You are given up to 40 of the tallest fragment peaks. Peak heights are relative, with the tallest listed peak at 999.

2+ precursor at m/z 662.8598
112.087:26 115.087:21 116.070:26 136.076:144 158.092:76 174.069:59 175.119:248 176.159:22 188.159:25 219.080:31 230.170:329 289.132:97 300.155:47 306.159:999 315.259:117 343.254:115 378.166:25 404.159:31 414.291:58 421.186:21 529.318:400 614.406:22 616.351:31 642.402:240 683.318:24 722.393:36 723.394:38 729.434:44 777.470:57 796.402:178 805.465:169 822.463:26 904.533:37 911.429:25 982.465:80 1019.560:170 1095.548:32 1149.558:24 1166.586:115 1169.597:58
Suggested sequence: (tmt)-IADLYVDMR - confident
Modified residues: a TMT 6/10/11-plex tag on the N-terminus | Molecular formula: C56[13C]4H98N13[15N]O17S | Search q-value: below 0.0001 | Order not shown by the fragments: none
Interpreted peaks: 112.087 (imm(R-NH3)); 136.076 (imm(Y)); 158.092 (y(1)-NH3); 175.119 (y(1)); 230.170 (cleaved tag); 289.132 (y(2)-NH3); 300.155 (int(ADL)); 306.159 (y(2)); 315.259 (a(1)); 343.254 (b(1)); 378.166 (int(YVD)); 404.159 (y(3)-NH3); 414.291 (b(2)); 421.186 (y(3)); 529.318 (b(3)); 614.406 (a(4)); 642.402 (b(4)); 683.318 (y(5)); 777.470 (a(5)); 796.402 (y(6)); 805.465 (b(5)); 904.533 (b(6)); 911.429 (y(7)); 982.465 (y(8)); 1019.560 (b(7))

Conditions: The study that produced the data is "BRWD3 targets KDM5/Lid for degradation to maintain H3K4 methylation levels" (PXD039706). Source organism: Drosophila melanogaster. Experimental condition: material: embryos; time: 18-24 h after egg laying; extract: anti-HA immunoprecipitation; mixed conditions: BRWD3-HA IP and Oregon-R control IP, 3 replicates each. Proteolysis was carried out with trypsin. Acquisition details: instrument Orbitrap Fusion, fragmentation HCD.